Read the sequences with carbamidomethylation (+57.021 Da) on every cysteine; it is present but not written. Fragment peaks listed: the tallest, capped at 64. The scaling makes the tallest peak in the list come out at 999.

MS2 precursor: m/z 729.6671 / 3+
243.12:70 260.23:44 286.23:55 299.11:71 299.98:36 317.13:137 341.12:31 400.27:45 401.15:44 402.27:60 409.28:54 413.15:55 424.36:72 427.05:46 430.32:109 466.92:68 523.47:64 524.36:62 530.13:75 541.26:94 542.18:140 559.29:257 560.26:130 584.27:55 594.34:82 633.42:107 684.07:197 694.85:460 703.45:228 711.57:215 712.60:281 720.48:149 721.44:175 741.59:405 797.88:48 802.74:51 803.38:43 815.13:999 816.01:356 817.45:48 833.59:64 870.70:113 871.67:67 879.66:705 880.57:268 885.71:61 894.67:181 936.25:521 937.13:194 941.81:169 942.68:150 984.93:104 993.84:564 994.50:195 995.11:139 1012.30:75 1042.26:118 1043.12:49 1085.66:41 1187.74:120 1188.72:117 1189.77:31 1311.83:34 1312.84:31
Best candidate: NSDLEFN[Deamidated]TFWDEKGNEIK
Estimated probability: 0.90
Alternative assignments: NSDLEFNTFWDEKGN[Deamidated]EIK (confidence 0.05)
Same sequence; the site is what is uncertain.
Modified residues: deamidation on N7
Elemental formula: C97H139N23O35
Calculated monoisotopic mass: 2185.9804 Da
Share of listed intensity explained: 49%
Bonds covered: 10 of 17
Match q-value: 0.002
Protein's organism: Saccharomyces cerevisiae
Interpreted peaks for the leading candidate:
  260.23 y2
  299.11 b3-H2O
  317.13 b3
  409.28 y7++
  413.15 b4-NH3
  430.32 b4
  466.92 y8++
  541.26 b5-H2O
  542.18 b5-NH3 or y5-H2O
  559.29 b5
  633.42 y10++
  684.07 y11++
  741.59 y12++
  803.38 b7-H2O
  815.13 y13++
  817.45 y7
  870.70 y14-H2O++
  879.66 y14++
  936.25 y15++
  984.93 y16-NH3++ or y16-H2O++
  993.84 y16++

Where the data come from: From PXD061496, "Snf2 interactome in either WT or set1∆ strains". The sample is from Saccharomyces cerevisiae. Conditions of this sample: material: Snf2-GFP affinity purification; extract: GFP nanobody pull-down, in-gel trypsin digest. Protein cleavage by trypsin. Acquisition was done on Orbitrap Fusion. Expect fragment mass errors of up to 0.5 m/z.